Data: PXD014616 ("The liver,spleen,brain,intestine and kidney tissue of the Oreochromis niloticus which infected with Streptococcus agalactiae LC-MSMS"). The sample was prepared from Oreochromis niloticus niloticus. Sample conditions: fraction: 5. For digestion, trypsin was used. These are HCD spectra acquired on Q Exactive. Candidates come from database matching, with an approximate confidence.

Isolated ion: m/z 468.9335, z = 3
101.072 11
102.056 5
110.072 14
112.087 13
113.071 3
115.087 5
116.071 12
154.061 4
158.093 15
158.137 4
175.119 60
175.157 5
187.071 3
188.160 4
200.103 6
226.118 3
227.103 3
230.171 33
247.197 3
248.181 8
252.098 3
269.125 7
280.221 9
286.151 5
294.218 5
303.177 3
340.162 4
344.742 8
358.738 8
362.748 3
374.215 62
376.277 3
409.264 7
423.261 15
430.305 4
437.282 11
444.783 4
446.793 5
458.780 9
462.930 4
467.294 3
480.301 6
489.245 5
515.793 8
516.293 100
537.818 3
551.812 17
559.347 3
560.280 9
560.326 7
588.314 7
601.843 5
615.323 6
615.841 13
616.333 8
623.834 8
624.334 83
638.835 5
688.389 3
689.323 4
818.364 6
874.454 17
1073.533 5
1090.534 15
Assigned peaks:
175.12 y1
303.18 y2
374.22 y3
489.25 y4
560.28 y5
689.32 y6
818.36 y7
294.22 b1^2
358.74 b2^2
423.26 b3^2
458.78 b4^2
516.29 b5^2
551.81 b6^2
615.84 b7^2
158.09 y1-NH3
286.15 y2-NH3
462.93 precursor-H2O^3
187.07 int AD
200.10 int AQ
101.07 imm Q
102.06 imm E
112.09 imm R-NH3
230.17 whole tag
Leading candidate: [TMT6plex]-K[TMT6plex]EEADAQR
Est. probability: 99%
PTMs: a TMT 6/10/11-plex tag on the N-terminus and a TMT 6/10/11-plex tag on K1; Formula: C53[13C]8H103N15[15N]2O20; Mass error: +0.9 ppm; Share of listed intensity explained: 56%; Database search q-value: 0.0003; Protein's organism: Oreochromis niloticus; Neutral mass: 1403.779 Da